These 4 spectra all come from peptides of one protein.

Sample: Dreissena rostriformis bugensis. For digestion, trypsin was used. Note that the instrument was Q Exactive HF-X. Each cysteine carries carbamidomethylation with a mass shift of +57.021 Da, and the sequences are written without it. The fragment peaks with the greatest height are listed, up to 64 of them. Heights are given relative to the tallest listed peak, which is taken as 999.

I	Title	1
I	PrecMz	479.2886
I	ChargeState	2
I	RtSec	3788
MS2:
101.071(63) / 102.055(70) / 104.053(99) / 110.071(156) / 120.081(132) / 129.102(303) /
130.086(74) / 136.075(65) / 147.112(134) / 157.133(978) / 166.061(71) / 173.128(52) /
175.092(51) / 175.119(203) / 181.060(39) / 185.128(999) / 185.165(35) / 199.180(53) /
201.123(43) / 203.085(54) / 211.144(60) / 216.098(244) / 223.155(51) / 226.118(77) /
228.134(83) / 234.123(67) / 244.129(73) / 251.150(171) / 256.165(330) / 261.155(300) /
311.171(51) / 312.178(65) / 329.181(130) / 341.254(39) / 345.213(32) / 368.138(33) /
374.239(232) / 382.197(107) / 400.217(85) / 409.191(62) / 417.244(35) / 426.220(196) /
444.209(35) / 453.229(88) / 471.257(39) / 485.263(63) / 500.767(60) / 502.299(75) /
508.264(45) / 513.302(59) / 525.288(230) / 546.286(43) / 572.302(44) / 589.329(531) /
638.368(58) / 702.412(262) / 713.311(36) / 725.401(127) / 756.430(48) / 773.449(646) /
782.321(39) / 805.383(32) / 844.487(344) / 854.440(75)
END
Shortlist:
* LAALSQLNK | 99%
Fragment ions: 185.128: b2, 157.133: a2, 773.449: y7, 589.329: y5, 844.487: y8, 256.165: b3, 129.102: y1-H2O, 261.155: y2, 702.412: y6, 216.098: internal SQ, 374.239: y3, 147.112: y1, 329.181: internal LSQ, 400.217: internal ALSQ, 228.134: internal LN, 502.299: y4, 130.086: y1-NH3, 244.129: y2-NH3, 101.071: imm(Q), 173.128: internal LS-CO, 311.171: internal LSQ-H2O, 756.430: y7-NH3, 572.302: y5-NH3, 201.123: internal LS

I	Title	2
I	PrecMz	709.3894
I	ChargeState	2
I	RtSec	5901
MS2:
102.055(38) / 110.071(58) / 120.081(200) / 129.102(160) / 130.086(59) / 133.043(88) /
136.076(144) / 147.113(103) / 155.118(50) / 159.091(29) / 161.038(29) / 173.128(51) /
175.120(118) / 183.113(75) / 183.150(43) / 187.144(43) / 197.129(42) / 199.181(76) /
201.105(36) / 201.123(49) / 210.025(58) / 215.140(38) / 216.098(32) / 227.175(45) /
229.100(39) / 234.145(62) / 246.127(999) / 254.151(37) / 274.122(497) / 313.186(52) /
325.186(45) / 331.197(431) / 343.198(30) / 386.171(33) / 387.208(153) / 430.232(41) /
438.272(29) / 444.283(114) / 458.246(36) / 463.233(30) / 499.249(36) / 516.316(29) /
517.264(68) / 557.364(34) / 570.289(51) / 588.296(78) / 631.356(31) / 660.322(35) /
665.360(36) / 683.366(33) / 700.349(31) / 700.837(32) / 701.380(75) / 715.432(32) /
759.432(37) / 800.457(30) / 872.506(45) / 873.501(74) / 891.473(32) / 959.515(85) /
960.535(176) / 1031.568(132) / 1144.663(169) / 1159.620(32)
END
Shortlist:
* CILASSASALLPSK | 99%
Fragment ions: 246.127: a2, 274.122: b2, 331.197: y3, 960.535: y10, 1144.663: y12, 129.102: y1-H2O, 387.208: b3, 1031.568: y11, 444.283: y4, 147.113: y1, 133.043: a1, 199.181: internal IL-CO, 873.501: y9, 234.145: y2, 130.086: y1-NH3, 313.186: y3-H2O, 227.175: internal IL, 458.246: b4, 557.364: y5, 715.432: y7, 343.198: internal ASAL

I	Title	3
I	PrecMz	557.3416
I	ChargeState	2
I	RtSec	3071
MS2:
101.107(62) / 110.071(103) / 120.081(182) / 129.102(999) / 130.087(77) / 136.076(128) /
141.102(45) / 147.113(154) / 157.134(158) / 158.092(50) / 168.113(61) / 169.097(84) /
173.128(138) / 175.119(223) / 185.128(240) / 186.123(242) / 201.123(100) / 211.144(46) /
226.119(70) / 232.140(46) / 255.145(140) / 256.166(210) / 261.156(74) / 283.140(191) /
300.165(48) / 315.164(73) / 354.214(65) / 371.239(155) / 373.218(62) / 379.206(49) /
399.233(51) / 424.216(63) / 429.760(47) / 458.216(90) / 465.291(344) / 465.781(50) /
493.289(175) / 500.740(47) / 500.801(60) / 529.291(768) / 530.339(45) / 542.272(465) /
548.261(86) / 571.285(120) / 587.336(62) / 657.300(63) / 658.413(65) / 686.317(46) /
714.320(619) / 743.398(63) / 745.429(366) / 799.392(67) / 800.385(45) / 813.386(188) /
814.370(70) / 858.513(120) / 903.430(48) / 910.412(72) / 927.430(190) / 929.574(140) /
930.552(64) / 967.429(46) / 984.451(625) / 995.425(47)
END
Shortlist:
* LAALSQLNKR | 98%
Fragment ions: 745.429: y6, 185.128: b2, 175.119: y1, 256.166: b3, 157.134: a2, 858.513: y7, 101.107: imm(K), 373.218: y6^2, 500.801: y9^2, 158.092: y1-NH3, 429.760: y7^2, 530.339: y4

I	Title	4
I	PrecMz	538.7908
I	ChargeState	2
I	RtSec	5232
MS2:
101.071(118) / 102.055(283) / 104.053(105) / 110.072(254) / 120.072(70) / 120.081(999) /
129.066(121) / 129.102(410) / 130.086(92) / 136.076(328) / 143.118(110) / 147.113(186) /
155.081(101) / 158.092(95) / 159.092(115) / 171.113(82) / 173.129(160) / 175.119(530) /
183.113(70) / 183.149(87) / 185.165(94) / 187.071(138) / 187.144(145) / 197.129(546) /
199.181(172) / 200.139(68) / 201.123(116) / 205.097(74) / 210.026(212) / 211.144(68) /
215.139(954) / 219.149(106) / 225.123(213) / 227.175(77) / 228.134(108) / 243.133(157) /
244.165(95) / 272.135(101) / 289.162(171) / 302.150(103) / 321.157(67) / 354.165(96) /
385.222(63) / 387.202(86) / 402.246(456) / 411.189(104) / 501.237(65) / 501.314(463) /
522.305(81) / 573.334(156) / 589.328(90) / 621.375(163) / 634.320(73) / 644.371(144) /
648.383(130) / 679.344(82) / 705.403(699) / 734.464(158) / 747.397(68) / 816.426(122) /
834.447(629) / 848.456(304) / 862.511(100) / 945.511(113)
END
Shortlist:
* EIEGFVLNR | 99%
Fragment ions: 120.081: imm(F), 215.139: a2, 705.403: y6, 834.447: y7, 175.119: y1, 501.314: y4, 402.246: y3, 102.055: a1, 225.123: b2-H2O, 289.162: y2, 243.133: b2, 187.071: internal EG, 648.383: y5, 228.134: internal LN, 411.189: b4-H2O, 272.135: y2-NH3, 354.165: b3-H2O, 158.092: y1-NH3, 205.097: internal GF, 200.139: internal LN-CO, 385.222: y3-NH3

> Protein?
Lambda-crystallin (DPMN_103204, A0A9D4JZZ4, Dreissena polymorpha).

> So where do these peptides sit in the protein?
CILASSASALLPSK (95-108), EIEGFVLNR (167-175), LAALSQLNK (282-290), LAALSQLNKR (282-291).

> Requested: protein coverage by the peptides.
33 of 298 residues, which is 11%.